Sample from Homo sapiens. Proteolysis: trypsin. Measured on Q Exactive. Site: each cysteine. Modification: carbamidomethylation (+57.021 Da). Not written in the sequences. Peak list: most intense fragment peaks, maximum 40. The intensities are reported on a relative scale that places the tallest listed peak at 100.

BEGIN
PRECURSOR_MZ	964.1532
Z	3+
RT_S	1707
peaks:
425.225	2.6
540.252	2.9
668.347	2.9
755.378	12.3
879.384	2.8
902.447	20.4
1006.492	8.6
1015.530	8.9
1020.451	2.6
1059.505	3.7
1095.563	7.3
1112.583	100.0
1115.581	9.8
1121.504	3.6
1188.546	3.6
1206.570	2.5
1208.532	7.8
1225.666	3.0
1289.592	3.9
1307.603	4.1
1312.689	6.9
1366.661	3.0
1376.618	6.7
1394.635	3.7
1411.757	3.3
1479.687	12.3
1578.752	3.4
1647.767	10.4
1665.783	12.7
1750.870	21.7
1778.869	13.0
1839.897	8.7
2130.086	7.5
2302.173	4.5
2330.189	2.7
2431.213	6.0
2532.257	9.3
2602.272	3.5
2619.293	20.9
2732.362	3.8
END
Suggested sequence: ASISTENFRPNFDVSIPLFSKDH[+15.9949]PR [40%]; else ASISTENFRPNFDVSIPLFSKDHP[+15.9949]R [30%]
The doubt is over which residue is modified.
Neutral mass: 2889.438 Da
Explained peaks (best match):
y3 425.225
y4 540.252
y5 668.347
y6 755.378
y7 902.447
b9 1006.492
y8 1015.530
y9-NH3 1095.563
y9 1112.583
y10 1225.666
y11 1312.689
y12 1411.757
b13 1479.687
b14 1578.752
b15-H2O 1647.767
b15 1665.783
a16 1750.870
b16 1778.869
y19 2302.173
y20 2431.213
y21 2532.257
b23-NH3 2602.272
b23 2619.293
y23 2732.362